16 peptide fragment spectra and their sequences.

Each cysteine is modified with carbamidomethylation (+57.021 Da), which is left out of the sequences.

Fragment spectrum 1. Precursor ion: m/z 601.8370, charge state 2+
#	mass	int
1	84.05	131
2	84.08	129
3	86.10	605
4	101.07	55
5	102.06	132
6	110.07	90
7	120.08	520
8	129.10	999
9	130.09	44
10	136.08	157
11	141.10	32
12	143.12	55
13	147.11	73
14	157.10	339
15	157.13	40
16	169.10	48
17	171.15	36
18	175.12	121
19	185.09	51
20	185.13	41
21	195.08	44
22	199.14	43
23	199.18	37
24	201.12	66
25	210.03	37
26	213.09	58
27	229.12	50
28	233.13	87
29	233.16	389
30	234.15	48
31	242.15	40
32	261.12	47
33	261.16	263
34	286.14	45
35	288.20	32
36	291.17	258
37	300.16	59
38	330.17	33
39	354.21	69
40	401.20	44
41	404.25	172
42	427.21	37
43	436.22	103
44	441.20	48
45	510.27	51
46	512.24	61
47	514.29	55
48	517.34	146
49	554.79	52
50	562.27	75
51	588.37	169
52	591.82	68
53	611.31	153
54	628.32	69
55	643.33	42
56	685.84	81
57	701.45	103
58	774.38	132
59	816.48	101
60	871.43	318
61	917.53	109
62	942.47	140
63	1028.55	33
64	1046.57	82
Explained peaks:
Imm-E-H2O	84.05
Imm-K-NH3	84.08
Imm-L/I	86.10
Imm-E	102.06
a2	129.10
y1-NH3	130.09
y1	147.11
b2	157.10
internal LA-CO	157.13
internal LA	185.13
internal VE-CO	201.12
internal VE	229.12
y2	234.15
b3	286.14
y3	291.17
internal DLA	300.16
internal VET	330.17
internal TDLA	401.20
y4	404.25
y5	517.34
y6	588.37
y7	701.45
y8	816.48
y9	917.53
y10	1046.57
Best candidate: GVETDLALIGSK (prob. 0.99)
Modifications: none; Theoretical neutral mass: 1201.6554 Da; Error: +3.3 ppm; Order not shown by the fragments: G1-V2

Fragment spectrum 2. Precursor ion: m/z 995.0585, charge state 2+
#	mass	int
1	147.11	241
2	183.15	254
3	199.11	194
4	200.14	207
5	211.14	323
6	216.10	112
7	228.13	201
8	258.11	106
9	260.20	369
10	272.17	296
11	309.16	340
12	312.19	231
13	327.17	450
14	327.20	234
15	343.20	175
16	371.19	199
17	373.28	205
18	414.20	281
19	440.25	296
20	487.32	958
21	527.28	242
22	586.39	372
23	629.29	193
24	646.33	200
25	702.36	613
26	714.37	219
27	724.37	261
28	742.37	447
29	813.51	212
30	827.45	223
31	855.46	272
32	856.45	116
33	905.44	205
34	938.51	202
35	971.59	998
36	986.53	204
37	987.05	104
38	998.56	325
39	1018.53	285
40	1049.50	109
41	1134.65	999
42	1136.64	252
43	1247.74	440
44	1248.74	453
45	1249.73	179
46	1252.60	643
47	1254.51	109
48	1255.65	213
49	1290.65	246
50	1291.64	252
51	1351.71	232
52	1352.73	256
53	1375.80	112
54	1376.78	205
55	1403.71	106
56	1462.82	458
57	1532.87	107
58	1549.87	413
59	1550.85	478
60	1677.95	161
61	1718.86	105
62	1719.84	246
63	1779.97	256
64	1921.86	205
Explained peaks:
y1	147.11
a2	183.15
internal PT	199.11
internal NL-CO	200.14
b2	211.14
internal QS	216.10
internal NL	228.13
y2	260.20
internal PTQ-H2O	309.16
b3	312.19
internal PTQ	327.17
internal NLV	327.20
y3	373.28
internal PTQS	414.20
b4	440.25
y4	487.32
b5	527.28
y5	586.39
internal PTQSSQ	629.29
b7-H2O	724.37
b7	742.37
y7	813.51
b8	855.46
y17(2+)	938.51
y9	971.59
p-NH3(2+)	986.53
b9	1018.53
y10	1134.65
y11	1247.74
y11 iso1	1248.74
b12	1290.65
y12	1375.80
b13	1403.71
y13	1462.82
y14	1549.87
Best candidate: LPTQSSQLYGTNLVNLLK (prob. 0.99)
Modifications: none; Theoretical neutral mass: 1988.0942 Da; Error: +4.1 ppm; Order not shown by the fragments: G10-T11

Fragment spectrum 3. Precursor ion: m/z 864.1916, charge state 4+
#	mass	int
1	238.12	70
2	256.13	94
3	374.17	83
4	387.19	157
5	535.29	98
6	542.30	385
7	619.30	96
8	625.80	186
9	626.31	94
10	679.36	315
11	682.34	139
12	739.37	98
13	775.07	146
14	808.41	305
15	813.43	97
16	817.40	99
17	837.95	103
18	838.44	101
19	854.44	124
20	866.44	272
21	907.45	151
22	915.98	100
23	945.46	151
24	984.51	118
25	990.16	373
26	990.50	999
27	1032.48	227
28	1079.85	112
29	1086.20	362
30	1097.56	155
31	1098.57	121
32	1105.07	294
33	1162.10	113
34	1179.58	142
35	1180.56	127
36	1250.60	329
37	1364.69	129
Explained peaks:
internal GTP-H2O	238.12
internal GTP	256.13
internal PFE	374.17
y6	542.30
y12(2+)	625.80
y7	679.36
y13(2+)	682.34
y8	808.41
y16(2+)	837.95
y17(2+)	866.44
y18-NH3(2+)	907.45
y18(2+)	915.98
y9	945.46
y27(3+)	990.16
y27(3+) iso1	990.50
y10	1032.48
y21(2+)	1097.56
y11	1179.58
y12	1250.60
Best candidate: VVEGTPFECLKDTFVGPTLIAFSHEHPGAAAR (prob. 0.90)
Modifications: only the fixed ones; Theoretical neutral mass: 3452.7187 Da; Error: +5.4 ppm; Order not shown by the fragments: V1-T5, P6-K11, D12-F14, P17-L19, P27-R32

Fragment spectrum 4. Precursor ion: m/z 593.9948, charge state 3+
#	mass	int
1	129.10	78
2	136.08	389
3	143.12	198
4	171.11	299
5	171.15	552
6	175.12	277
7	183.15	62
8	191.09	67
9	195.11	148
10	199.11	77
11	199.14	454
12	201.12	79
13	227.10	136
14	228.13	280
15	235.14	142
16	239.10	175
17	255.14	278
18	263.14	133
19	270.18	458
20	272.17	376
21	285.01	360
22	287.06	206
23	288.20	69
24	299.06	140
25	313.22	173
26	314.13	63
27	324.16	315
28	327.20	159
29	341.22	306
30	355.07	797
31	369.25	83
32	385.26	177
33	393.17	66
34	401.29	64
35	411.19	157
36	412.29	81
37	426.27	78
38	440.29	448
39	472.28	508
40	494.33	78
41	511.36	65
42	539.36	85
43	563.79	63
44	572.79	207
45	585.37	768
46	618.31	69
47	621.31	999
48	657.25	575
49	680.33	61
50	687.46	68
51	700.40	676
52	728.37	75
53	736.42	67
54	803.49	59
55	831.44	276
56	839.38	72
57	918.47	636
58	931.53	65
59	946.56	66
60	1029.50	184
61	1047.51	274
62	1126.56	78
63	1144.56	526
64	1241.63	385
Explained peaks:
internal VA-CO	143.12
internal VA	171.11
a2	171.15
y1	175.12
internal PP	195.11
internal PE-CO	199.11
b2	199.14
internal LS	201.12
internal PE	227.10
y4-NH3(2+)	228.13
y2-NH3	255.14
b3	270.18
y2	272.17
internal PES	314.13
internal PPE	324.16
internal VAVG	327.20
internal AVGL	341.22
b4	369.25
y3	385.26
internal PPES	411.19
b5	426.27
y4	472.28
a6	511.36
b6	539.36
y10-H2O(2+)	563.79
y10(2+)	572.79
y5	585.37
y11(2+)	621.31
internal PPESMD	657.25
y6	700.40
y7	831.44
y8	918.47
b10-H2O	931.53
y9-H2O	1029.50
y9	1047.51
y10-H2O	1126.56
y10	1144.56
y11	1241.63
Best candidate: VVAVGLPPESMDLSIPR (prob. 0.99)
Modifications: none; Theoretical neutral mass: 1778.9601 Da; Error: +1.4 ppm; Order not shown by the fragments: none

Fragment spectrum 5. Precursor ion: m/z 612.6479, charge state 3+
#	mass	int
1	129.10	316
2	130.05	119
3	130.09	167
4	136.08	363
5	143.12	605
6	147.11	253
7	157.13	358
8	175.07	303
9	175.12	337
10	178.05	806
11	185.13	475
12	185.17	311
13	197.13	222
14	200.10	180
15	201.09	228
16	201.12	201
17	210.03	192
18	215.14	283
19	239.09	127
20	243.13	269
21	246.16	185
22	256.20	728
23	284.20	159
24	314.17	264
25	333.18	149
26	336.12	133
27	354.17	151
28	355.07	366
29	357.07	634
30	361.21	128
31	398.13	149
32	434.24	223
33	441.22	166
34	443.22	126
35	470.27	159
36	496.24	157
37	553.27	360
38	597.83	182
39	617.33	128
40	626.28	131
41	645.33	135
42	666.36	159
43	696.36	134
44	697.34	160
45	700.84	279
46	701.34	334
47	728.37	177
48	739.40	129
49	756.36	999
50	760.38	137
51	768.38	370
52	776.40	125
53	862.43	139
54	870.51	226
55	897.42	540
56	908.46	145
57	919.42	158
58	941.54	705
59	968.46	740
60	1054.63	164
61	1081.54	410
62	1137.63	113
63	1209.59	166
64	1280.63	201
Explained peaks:
a2	157.13
y1	175.12
b2	185.13
b3	314.17
y3	441.22
internal AELE	443.22
y5	697.34
y6	768.38
y7	897.42
y8	968.46
y9	1081.54
y10	1209.59
y11	1280.63
Best candidate: IAELEAQLAEAQQHER (prob. 0.99)
Modifications: none; Theoretical neutral mass: 1834.9173 Da; Error: +2.5 ppm; Order not shown by the fragments: I1-A2, L4-E5, H14-E15

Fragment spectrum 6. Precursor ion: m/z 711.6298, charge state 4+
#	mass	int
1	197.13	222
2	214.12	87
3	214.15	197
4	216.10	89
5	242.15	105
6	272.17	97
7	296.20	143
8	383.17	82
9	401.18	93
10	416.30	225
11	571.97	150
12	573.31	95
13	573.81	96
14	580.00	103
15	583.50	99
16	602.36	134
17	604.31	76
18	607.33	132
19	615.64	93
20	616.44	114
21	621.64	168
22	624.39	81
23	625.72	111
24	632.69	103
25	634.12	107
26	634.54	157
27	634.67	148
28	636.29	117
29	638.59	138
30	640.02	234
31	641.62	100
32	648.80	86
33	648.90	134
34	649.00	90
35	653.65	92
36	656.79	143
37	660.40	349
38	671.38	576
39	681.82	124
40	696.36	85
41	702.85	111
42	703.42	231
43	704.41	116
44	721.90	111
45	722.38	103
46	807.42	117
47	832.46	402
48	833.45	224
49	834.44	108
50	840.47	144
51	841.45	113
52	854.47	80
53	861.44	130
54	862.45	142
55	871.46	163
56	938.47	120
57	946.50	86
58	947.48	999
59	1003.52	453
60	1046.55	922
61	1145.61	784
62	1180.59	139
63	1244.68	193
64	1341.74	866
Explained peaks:
internal PV	197.13
internal GVG	214.12
internal NT	216.10
internal AIG	242.15
internal PVV	296.20
y3	416.30
y10(2+)	573.31
y10(2+) iso1	573.81
y5	602.36
y12(2+)	671.38
y6	703.42
y13(2+)	721.90
y15(2+)	807.42
y7	832.46
y16-NH3(2+)	834.44
y17-H2O(2+)	862.45
y17(2+)	871.46
b10	946.50
y8	947.48
b11	1003.52
y9	1046.55
y10	1145.61
y11	1244.68
y12	1341.74
Best candidate: AAYSSGKPAIGVGAGNTPVVVDETADIKR (prob. 0.99)
Modifications: none; Theoretical neutral mass: 2842.4825 Da; Error: +2.7 ppm; Order not shown by the fragments: A1-I10, G13-A14, G15-N16, A25-D26, I27-R29

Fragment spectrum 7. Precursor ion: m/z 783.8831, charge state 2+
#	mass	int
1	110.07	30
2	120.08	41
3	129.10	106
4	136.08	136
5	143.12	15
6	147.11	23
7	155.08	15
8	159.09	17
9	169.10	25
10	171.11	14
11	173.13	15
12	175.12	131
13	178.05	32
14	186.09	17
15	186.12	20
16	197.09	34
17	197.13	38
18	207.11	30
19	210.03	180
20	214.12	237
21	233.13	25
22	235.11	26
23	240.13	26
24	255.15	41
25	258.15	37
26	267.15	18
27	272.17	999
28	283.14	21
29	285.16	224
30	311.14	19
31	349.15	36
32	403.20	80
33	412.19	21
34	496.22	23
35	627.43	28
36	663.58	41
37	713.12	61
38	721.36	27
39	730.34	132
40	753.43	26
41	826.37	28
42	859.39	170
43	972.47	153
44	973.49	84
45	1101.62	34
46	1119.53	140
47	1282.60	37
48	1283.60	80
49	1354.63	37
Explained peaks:
Imm-F	120.08
Imm-Y	136.08
y1	175.12
internal NA	186.09
a2	186.12
b2-NH3	197.09
internal AY-CO	207.11
b2	214.12
internal AY	235.11
y2-NH3	255.15
y2	272.17
internal YF-CO	283.14
b3	285.16
internal YF	311.14
internal NAY	349.15
internal NAYF	496.22
y6	730.34
y7	859.39
y8	972.47
y9	1119.53
y10	1282.60
Best candidate: VNAYFIENQTDPR (prob. 0.99)
Modifications: none; Theoretical neutral mass: 1565.7474 Da; Error: +2.7 ppm; Order not shown by the fragments: V1-N2, N8-D11

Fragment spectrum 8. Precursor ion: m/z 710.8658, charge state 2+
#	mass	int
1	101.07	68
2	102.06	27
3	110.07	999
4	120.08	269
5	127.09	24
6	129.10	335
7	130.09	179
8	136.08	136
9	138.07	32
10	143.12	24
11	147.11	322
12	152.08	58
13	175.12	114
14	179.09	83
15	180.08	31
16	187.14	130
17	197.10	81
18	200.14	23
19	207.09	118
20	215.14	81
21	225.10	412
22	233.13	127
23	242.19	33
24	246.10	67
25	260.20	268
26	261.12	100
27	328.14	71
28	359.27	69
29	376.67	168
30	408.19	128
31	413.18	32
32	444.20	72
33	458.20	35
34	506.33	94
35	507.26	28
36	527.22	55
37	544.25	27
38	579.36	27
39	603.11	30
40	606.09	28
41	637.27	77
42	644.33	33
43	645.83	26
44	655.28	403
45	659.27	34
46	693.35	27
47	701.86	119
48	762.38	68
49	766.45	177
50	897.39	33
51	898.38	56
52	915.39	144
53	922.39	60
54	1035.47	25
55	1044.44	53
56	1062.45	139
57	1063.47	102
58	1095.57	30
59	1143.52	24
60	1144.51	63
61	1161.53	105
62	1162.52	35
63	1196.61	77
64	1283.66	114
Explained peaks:
Imm-Q	101.07
Imm-H	110.07
Imm-F	120.08
y1-H2O	129.10
y1-NH3	130.09
Imm-Y	136.08
y1	147.11
a2	197.10
b2-H2O	207.09
b2	225.10
internal PY-CO	233.13
y2-H2O	242.19
y2	260.20
internal PY	261.12
b6(2+)	328.14
y3	359.27
b7(2+)	376.67
internal PYF	408.19
b4	413.18
b8(2+)	458.20
y4	506.33
internal PYFV	507.26
b5	527.22
b6-H2O	637.27
b6	655.28
p-H2O(2+)	701.86
y6	766.45
b8-H2O	897.39
b8	915.39
b9-H2O	1044.44
y9	1095.57
b10-H2O	1143.52
b10-NH3	1144.51
b10	1161.53
y11	1283.66
Best candidate: HSTSNQPYFVLK (prob. 0.99)
Modifications: none; Theoretical neutral mass: 1419.7147 Da; Error: +1.7 ppm; Order not shown by the fragments: none

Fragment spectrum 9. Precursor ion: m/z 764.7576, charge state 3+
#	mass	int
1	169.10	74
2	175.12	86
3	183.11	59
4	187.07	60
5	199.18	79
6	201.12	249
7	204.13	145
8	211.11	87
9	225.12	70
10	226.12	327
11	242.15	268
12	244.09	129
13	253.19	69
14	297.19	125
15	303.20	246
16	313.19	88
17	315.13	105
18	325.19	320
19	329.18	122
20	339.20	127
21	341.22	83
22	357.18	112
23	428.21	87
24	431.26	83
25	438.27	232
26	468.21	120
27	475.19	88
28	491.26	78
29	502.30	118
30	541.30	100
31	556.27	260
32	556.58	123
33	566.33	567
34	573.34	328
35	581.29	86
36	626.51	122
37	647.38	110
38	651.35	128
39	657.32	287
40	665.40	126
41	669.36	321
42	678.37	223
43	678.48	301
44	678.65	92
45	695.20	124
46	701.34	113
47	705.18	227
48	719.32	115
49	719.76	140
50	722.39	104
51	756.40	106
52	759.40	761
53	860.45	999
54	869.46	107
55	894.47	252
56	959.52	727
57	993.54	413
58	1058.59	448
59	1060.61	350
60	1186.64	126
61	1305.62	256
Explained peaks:
y2	204.13
internal PAG	226.12
internal AGI	242.15
internal DAG	244.09
y3	303.20
b3	313.19
internal AQD	315.13
internal PAGV	325.19
internal AGIP	339.20
internal VLQ	341.22
internal DAGI	357.18
b4	428.21
y4	431.26
internal PAGVL	438.27
y5	502.30
b6	556.27
internal PAGVLQ	566.33
y6	573.34
b7-H2O	651.35
b7	669.36
b10	894.47
b11	993.54
y11	1058.59
y12	1186.64
Best candidate: LAQDAGIPAGVLQIVTGDAAQVGK (prob. 0.95)
Modifications: none; Theoretical neutral mass: 2291.2485 Da; Error: +1.1 ppm; Order not shown by the fragments: L1-Q3, A5-G6, P8-G10, I14-D18, G23-K24

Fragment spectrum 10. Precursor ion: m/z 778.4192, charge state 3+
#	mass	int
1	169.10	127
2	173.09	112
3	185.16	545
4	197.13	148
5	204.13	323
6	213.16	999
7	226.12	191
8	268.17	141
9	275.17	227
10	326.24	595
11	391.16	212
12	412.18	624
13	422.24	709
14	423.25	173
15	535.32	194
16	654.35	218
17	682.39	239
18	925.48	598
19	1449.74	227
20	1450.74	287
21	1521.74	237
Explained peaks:
internal AP	169.10
internal AT	173.09
a2	185.16
y2	204.13
b2	213.16
internal PAG	226.12
y5(2+)	268.17
y3	275.17
b3	326.24
internal DQF	391.16
internal PAGAD	412.18
y4	422.24
y5	535.32
y6	682.39
y8	925.48
y14	1449.74
y14 iso1	1450.74
Best candidate: LVLVTDATAPAGADIDQFIFAGK (prob. 0.90)
Modifications: none; Theoretical neutral mass: 2332.2315 Da; Error: +1.8 ppm; Order not shown by the fragments: L1-V2, V4-A9, P10-I15, D16-Q17, G22-K23

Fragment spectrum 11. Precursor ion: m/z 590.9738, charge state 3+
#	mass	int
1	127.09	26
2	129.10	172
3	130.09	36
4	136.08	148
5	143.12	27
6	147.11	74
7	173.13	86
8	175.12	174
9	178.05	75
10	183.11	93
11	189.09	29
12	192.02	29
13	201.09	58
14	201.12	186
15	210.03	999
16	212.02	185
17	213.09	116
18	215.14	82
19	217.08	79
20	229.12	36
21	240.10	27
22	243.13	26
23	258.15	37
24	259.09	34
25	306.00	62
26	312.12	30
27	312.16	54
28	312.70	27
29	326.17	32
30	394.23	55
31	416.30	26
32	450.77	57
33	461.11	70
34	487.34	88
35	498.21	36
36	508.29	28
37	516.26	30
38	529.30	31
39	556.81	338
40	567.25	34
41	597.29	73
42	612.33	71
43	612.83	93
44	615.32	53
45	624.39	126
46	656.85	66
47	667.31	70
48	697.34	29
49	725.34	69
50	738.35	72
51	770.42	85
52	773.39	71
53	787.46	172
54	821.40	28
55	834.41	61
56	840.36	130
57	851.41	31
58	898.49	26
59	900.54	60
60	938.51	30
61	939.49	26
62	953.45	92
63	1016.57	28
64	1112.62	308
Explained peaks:
Imm-Y	136.08
a2	173.13
y1	175.12
b2-H2O	183.11
internal SE-CO	189.09
internal EA	201.09
b2	201.12
internal PD	213.09
internal SE	217.08
internal DI	229.12
internal EE	259.09
b3-H2O	312.16
y5(2+)	312.70
internal PDI	326.17
y6(2+)	394.23
y3	416.30
y7(2+)	450.77
y4	487.34
y8(2+)	508.29
y9(2+)	556.81
y10-H2O(2+)	612.33
y10-H2O(2+) iso1	612.83
y5	624.39
y11(2+)	656.85
y6-NH3	770.42
y6	787.46
y7	900.54
y9	1112.62
Best candidate: LSEEAEPDIYHAIKR (prob. 0.99)
Modifications: none; Theoretical neutral mass: 1769.8948 Da; Error: +2.7 ppm; Order not shown by the fragments: L1-S2, A5-E6, I13-K14

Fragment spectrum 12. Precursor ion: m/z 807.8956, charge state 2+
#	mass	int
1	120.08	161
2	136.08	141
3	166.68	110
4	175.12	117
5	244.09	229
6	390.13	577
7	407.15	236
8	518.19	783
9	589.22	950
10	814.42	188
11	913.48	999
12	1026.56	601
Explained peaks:
Imm-F	120.08
Imm-Y	136.08
internal DQ	244.09
b3	390.13
internal YDQ	407.15
b4	518.19
b5	589.22
y8	913.48
y9	1026.56
Best candidate: [-17.0265]-QYDQAISAFQSFVK (prob. 0.90)
Modifications: cyclisation to pyroglutamate on the N-terminus; Theoretical neutral mass: 1613.7726 Da; Error: +2.5 ppm; Order not shown by the fragments: Q1-D3, S7-K14

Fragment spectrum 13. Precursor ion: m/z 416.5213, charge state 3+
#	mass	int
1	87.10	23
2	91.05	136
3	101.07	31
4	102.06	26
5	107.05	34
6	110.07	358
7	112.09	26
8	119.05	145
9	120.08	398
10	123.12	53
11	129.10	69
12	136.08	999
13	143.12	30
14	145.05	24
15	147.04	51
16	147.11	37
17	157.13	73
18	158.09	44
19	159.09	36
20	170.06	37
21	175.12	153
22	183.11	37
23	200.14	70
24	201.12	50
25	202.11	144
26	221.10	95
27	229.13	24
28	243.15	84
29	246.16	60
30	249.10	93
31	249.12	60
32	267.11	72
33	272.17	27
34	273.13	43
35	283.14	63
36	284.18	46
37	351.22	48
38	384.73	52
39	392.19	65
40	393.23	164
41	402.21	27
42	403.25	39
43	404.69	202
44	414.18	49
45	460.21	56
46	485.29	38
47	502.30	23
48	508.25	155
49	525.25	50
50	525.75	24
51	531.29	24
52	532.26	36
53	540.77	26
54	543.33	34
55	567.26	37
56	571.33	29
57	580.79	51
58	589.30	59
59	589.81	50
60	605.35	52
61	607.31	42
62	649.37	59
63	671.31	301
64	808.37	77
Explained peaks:
Imm-E	102.06
Imm-H	110.07
Imm-R-NH3	112.09
Imm-F	120.08
Imm-Y	136.08
y1-NH3	158.09
y1	175.12
y2-NH3	229.13
y2	246.16
internal EH-H2O	249.10
internal EH	267.11
a2	283.14
y3	393.23
y6(2+)	404.69
internal FEH	414.18
y7-H2O(2+)	460.21
y4	508.25
y5	671.31
y6	808.37
Best candidate: YFEHYDFAR (prob. 0.99)
Modifications: none; Theoretical neutral mass: 1246.5407 Da; Error: +1.1 ppm; Order not shown by the fragments: Y1-E3

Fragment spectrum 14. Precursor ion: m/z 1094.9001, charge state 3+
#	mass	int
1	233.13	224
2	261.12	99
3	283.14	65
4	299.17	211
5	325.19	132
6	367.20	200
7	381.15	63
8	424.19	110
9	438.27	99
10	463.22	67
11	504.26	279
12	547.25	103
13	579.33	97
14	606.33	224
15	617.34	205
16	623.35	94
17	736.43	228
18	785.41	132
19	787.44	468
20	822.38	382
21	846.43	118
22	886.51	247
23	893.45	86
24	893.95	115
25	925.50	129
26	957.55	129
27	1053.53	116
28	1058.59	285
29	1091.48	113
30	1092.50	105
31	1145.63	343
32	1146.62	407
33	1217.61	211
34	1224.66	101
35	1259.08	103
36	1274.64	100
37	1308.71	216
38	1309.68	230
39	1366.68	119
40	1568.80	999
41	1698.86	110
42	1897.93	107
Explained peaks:
internal PY-CO	233.13
internal PY	261.12
internal GQP	283.14
b3	299.17
internal PLN	325.19
y3	367.20
internal PYY	424.19
internal PLNI	438.27
y4	504.26
b6-NH3	606.33
y5	617.34
b6	623.35
b7	736.43
y7	787.44
y8	886.51
y9	957.55
y10	1058.59
y11	1145.63
y11 iso1	1146.62
y14	1568.80
Best candidate: IGQPLNITGLTDYAQEPYYSTAVGLLHYGK (prob. 0.90)
Modifications: none; Theoretical neutral mass: 3281.6608 Da; Error: +5.4 ppm; Order not shown by the fragments: I1-Q3, P4-N6, T8-E16, P17-Y19, G24-L25, Y28-K30

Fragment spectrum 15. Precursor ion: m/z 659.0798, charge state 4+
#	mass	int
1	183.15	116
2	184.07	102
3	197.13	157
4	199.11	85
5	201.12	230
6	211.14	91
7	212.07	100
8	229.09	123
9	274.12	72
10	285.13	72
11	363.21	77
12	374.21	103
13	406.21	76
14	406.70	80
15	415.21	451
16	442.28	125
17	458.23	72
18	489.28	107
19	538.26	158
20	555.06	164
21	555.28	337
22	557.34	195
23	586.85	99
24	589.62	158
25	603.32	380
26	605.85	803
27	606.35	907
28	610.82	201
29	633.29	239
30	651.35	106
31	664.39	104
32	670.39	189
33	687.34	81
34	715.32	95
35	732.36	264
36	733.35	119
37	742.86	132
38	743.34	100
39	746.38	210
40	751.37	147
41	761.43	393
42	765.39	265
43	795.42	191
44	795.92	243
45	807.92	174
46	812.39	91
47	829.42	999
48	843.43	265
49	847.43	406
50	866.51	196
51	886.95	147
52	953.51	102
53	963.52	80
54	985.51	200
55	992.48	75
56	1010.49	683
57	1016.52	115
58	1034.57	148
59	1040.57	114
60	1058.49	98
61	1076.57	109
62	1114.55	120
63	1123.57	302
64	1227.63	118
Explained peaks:
b2-NH3	212.07
b2	229.09
internal PHK	363.21
y7-H2O(2+)	406.21
y7-NH3(2+)	406.70
y7(2+)	415.21
y4	489.28
y5	603.32
y6	732.36
b14-H2O(2+)	751.37
y14(2+)	795.42
y14(2+) iso1	795.92
y7-NH3	812.39
y7	829.42
y9	985.51
y10	1114.55
y11	1227.63
Best candidate: NNGSEVQSLDPHKIEGVPENNVTR (prob. 0.90)
Modifications: none; Theoretical neutral mass: 2632.2841 Da; Error: +2.3 ppm; Order not shown by the fragments: G3-D10, P11-K13, G16-V17, N21-R24

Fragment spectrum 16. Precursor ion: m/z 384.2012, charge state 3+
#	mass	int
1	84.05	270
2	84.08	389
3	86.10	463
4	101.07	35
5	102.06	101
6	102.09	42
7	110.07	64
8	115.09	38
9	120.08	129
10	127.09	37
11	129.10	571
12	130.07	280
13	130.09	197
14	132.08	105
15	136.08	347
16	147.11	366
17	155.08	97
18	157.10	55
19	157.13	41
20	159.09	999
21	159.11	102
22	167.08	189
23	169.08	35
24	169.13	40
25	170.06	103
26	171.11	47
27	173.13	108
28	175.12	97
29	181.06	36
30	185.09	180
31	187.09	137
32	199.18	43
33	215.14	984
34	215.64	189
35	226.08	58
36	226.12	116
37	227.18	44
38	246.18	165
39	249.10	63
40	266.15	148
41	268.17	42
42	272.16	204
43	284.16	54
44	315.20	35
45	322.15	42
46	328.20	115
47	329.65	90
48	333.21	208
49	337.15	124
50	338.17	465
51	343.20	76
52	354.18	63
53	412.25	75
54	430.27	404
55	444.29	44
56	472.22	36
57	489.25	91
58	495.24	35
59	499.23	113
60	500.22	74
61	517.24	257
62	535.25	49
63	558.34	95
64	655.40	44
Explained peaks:
Imm-E-H2O	84.05
Imm-K-NH3	84.08
a1	102.06
y1-H2O	129.10
y1-NH3	130.09
Imm-Y	136.08
y1	147.11
Imm-W	159.09
y4(2+)	215.64
b2-H2O	226.08
y2	246.18
internal PSV-H2O	266.15
internal PSV	284.16
y3-H2O	315.20
y3	333.21
b3-H2O	354.18
y4-H2O	412.25
y4	430.27
b4-H2O	517.24
b4	535.25
Best candidate: ENKYWPSVK (prob. 0.99)
Modifications: none; Theoretical neutral mass: 1149.5819 Da; Error: -0.1 ppm; Order not shown by the fragments: E1-Y4

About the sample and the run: The proteins were cleaved with trypsin. Acquired on Q Exactive HF with HCD.